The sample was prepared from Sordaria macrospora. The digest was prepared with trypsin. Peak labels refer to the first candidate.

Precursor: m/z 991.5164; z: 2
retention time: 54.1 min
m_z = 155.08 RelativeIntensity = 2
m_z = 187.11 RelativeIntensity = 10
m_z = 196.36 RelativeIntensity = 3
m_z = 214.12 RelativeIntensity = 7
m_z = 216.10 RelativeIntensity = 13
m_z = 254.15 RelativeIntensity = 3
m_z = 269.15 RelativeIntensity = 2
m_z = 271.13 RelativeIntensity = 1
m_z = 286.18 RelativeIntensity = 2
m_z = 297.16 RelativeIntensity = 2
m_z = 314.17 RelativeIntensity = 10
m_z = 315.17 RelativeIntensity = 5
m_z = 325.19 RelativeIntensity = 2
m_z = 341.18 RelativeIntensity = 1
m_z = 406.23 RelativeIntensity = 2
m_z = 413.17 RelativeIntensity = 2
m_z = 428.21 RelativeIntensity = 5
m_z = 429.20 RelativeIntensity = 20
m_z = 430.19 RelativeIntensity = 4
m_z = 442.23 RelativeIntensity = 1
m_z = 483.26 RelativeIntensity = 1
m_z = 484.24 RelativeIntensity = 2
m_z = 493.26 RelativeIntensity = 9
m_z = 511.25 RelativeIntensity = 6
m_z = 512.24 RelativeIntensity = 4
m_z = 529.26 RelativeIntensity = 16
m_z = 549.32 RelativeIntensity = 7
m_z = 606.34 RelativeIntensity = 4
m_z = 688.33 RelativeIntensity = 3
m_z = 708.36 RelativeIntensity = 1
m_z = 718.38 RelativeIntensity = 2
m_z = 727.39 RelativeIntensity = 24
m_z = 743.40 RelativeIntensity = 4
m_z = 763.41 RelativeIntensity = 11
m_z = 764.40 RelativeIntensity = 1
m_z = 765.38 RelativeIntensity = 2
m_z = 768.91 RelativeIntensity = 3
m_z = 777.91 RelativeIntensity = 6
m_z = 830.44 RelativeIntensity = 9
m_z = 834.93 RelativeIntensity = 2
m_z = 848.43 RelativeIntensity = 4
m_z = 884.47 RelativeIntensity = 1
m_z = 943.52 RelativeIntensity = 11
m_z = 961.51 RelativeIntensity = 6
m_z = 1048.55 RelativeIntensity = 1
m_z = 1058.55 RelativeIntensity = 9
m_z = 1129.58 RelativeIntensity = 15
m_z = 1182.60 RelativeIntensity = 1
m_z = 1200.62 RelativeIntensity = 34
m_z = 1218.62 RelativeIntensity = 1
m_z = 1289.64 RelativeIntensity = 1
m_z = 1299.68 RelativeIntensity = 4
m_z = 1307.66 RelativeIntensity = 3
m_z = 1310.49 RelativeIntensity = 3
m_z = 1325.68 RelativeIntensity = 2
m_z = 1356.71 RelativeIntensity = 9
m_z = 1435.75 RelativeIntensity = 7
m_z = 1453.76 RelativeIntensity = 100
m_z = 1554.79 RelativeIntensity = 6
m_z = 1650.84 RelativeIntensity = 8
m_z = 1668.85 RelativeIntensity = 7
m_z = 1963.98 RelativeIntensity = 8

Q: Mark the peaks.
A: y4 406.23, y5 493.26, y6 606.34, y7 743.40, y8 830.44, y9 943.52, y10 1058.55, y11 1129.58, y12 1200.62, y13 1299.68, y14 1356.71, y15 1453.76, y15 2+ 727.39, y16 1554.79, y16 2+ 777.91, y17 1668.85, y17 2+ 834.93, y18 2+ 884.47, b3 314.17, b4 428.21, b5 529.26, y12-H2O 1182.60, y15-H2O 1435.75, y15-H2O 2+ 718.38, y16-H2O 2+ 768.91, y17-H2O 1650.84, b5-H2O 511.25, b5-NH3 512.24, b8-H2O 764.40, b8-NH3 765.38, a2 187.11, a3 286.18, int(PG) 155.08, int(VN) 214.12, int(NT) 216.10, int(PGV) 254.15, int(VNT-H2O) 297.16, int(VNT) 315.17, int(PGVA) 325.19

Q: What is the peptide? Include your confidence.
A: DVVNTPGVAADLSHISSTAK (high)

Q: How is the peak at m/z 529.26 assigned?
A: m/z 529.26 is b5: the first 5 residues (DVVNT), charge 1+.